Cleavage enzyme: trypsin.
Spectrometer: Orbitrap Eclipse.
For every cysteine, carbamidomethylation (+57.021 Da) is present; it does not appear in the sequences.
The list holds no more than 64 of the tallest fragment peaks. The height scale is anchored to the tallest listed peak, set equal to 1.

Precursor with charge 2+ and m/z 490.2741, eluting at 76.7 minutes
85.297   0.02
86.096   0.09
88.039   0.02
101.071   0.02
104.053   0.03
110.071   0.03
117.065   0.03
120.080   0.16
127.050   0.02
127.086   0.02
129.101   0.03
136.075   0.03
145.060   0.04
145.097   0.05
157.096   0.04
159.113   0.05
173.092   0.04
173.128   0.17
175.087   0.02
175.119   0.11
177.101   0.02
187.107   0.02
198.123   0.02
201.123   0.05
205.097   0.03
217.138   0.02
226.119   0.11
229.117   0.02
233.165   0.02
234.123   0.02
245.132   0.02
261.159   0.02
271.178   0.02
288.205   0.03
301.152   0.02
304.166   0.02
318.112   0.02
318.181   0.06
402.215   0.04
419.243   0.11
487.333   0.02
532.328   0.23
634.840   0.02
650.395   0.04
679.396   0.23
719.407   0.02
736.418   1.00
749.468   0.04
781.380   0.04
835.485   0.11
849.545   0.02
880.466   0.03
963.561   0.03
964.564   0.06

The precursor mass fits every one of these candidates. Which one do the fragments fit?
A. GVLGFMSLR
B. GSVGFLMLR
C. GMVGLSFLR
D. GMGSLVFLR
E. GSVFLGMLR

GSVGFLMLR, choice B. Matched b and y ions stand at 3 for A, 9 for B, 2 for C, 2 for D and 6 for E.

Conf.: confident, 99%
Identified fragments:
86.096 immonium L/I
104.053 immonium M
117.065 a2
120.080 immonium F
127.050 b2-H2O
129.101 internal VG-CO
145.060 b2
157.096 internal VG
159.113 internal SV-CO
175.119 y1
177.101 internal GF-CO
187.107 internal SV
205.097 internal GF
217.138 internal LM-CO
226.119 b3-H2O
233.165 internal FL-CO
245.132 internal LM
261.159 internal FL
271.178 y2-NH3
288.205 y2
301.152 b4
304.166 internal VGF
318.181 internal GFL
402.215 y3-NH3
419.243 y3
532.328 y4
679.396 y5
736.418 y6
835.485 y7